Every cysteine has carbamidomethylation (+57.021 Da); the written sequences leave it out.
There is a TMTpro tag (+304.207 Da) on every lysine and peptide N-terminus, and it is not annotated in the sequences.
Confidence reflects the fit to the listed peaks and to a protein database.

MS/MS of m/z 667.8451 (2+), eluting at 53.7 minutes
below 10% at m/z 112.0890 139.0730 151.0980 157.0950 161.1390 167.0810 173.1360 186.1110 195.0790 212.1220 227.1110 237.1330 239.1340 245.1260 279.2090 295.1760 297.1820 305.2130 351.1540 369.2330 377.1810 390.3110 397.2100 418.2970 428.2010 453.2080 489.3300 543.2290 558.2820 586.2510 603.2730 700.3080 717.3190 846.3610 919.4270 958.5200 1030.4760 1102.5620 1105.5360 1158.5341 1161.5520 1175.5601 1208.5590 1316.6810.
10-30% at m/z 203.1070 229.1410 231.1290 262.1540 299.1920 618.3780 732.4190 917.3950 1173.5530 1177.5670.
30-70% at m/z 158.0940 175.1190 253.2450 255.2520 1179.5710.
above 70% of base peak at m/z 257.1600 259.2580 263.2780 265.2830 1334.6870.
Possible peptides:
  IAENPEDSR [almost certain]
Mods: only the fixed ones | Molecular formula: C49[13C]7H92N14[15N]2O21 | Theoretical neutral mass: 1333.6798 Da | Matched intensity: 26% | Backbone bonds with an ion: 7 of 8 | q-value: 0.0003 | Protein: Small ribosomal subunit protein uS15m (Mrps15, A0A9J7GMX5) | Location: 140-148 | Neutral mass: 1333.676 Da
Annotation:
  1334.6870 p
  158.0940 y1-NH3
  175.1190 y1
  732.4190 b4
  262.1540 y2
  917.3950 y8
  618.3780 b3
  603.2730 y5
  717.3190 y6
  418.2970 b1
  586.2510 y5-NH3
  846.3610 y7
  377.1810 y3
  390.3110 a1
  305.2130 intact tag
  245.1260 y2-NH3
  489.3300 b2
  958.5200 b6

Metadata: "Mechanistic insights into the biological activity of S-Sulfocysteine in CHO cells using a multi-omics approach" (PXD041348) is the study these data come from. The sample was obtained from Cricetulus griseus. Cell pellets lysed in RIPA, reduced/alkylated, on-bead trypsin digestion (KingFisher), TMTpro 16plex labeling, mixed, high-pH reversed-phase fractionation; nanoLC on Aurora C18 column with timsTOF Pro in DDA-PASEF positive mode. Experimental condition: run type: fraction series; strain: CHO-K1 GS; material: cells; extract: tryptic peptides, high pH reversed-phase fraction; fraction: fraction 1. Proteolysis: trypsin. Mass spectrometer used: timsTOF Pro.